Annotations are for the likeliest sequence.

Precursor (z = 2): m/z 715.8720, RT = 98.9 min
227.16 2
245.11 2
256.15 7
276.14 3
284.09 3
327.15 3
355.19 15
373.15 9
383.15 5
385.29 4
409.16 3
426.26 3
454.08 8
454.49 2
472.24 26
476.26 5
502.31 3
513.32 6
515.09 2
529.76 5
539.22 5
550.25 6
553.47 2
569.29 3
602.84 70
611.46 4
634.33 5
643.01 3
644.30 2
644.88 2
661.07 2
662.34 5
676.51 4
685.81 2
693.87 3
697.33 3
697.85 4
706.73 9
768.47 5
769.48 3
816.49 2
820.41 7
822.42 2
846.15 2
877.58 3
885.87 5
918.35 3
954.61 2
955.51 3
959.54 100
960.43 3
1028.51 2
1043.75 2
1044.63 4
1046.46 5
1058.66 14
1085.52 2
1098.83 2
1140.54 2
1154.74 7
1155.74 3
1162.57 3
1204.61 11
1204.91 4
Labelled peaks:
m/z 385.29: y3 +PLR
m/z 513.32: y4 +Q
m/z 676.51: y5 +Y
m/z 959.54: y7 +PW
m/z 1058.66: y8 +V
m/z 529.76: y8 2+
m/z 373.15: b4
m/z 472.24: b5 +V
m/z 569.29: b6 +P
m/z 918.35: b8 +WY
m/z 1046.46: b9 +Q
m/z 256.15: b3-H2O
m/z 355.19: b4-H2O
m/z 1028.51: b9-H2O
m/z 706.73: precursor-H2O 2+
m/z 960.43: y7 iso1
Best candidate: DASVVPWYQPLR
Probability: 99%
Precursor mass error: -4.2 ppm; Bonds covered: 6 of 11; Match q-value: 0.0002; Source protein: SSD domain-containing protein (AB1Y20_009680, A0AB34K6L1); Protein positions: 614-625; Protein's organism: Prymnesium parvum; Measured neutral mass: 1429.729 Da; Order not shown by the fragments: D1-V4, P10-R12

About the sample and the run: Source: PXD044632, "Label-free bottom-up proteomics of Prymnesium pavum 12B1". The sample comes from Prymnesium parvum. Sample details: strain: 12B1; material: lyophilized cell pellet; extract: tryptic peptides (urea/SDS lysate). The protease here was trypsin. Spectra from Orbitrap Fusion, fragmentation method CID. The fragment scans are low resolution (about ±0.5 m/z).